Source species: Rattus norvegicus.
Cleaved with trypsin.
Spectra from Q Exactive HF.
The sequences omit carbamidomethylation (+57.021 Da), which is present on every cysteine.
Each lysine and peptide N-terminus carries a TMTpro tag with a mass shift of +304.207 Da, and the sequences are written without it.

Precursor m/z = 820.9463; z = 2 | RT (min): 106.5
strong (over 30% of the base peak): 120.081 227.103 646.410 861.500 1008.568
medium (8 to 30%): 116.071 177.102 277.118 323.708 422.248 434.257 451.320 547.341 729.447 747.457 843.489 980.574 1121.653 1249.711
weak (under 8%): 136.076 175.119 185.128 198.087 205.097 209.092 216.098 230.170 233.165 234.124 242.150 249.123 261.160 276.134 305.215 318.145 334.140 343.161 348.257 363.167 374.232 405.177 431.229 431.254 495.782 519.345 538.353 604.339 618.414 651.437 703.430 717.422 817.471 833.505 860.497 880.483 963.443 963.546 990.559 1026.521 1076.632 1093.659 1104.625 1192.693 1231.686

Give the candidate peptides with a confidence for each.
EIVTNFLAGFEP
Match probability: 99%
Next best: none

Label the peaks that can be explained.
y1	116.07
imm F	120.08
int(GF-CO)	177.10
int(LA)	185.13
int(TN-H2O)	198.09
int(GF)	205.10
int(TN)	216.10
y2-H2O	227.10
int(FL-CO)	233.17
int(LAG)	242.15
int(FE-CO)	249.12
int(FL)	261.16
int(AGF)	276.13
int(FE)	277.12
whole tag	305.22
int(GFE)	334.14
int(TNF)	363.17
int(AGFE)	405.18
b1	434.26
a2	519.35
b2	547.34
a3	618.41
b3	646.41
b4-H2O	729.45
b4	747.46
a5	833.51
b5-H2O	843.49
b5	861.50
a6	980.57
b6-H2O	990.56
b6	1008.57
a7	1093.66
b7-NH3	1104.63
b7	1121.65
b8	1192.69
b9	1249.71

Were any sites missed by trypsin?
Zero.

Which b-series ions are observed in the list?
b1, b2, b3, b4, b5, b6, b7, b8 and b9.

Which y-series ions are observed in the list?
y1.